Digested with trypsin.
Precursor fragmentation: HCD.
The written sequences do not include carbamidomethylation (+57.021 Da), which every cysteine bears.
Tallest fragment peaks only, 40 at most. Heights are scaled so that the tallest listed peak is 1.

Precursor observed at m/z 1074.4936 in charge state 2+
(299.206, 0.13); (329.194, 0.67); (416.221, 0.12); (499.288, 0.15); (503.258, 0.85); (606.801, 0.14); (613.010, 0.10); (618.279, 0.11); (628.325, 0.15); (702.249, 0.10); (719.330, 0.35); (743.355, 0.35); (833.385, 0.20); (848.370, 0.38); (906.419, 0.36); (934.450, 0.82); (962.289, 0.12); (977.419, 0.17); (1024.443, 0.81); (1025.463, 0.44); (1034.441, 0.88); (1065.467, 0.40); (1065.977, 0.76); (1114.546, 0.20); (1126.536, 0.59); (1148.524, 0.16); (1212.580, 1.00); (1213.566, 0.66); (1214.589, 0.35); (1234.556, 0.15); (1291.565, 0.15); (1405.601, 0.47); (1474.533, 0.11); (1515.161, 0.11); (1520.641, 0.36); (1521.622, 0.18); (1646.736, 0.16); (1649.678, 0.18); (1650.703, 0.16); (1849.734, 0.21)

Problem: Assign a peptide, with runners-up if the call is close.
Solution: KAVAEEDNGSIGEETDSSPGR [99%]

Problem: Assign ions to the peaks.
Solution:
299.21	b3
329.19	y3
416.22	y4
499.29	b5
503.26	y5
618.28	y6
628.33	b6
719.33	y7
743.36	b7
848.37	y8
977.42	y9
1034.44	y10
1065.47	parent-H2O 2+
1065.98	parent-NH3 2+
1114.55	b11
1234.56	y12
1291.57	y13
1405.60	y14
1520.64	y15
1649.68	y16
1849.73	y18

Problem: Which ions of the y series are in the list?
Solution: y3, y4, y5, y6, y7, y8, y9, y10, y12, y13, y14, y15, y16 and y18.

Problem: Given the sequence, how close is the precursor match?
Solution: The m/z should be 1074.4880 in theory, so the error is +5.2 ppm.

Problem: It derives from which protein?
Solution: Stromal interaction molecule 1 (STIM1, Q13586), residues 651 to 671.

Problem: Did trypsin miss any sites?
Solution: 1; cleavage was missed after K1.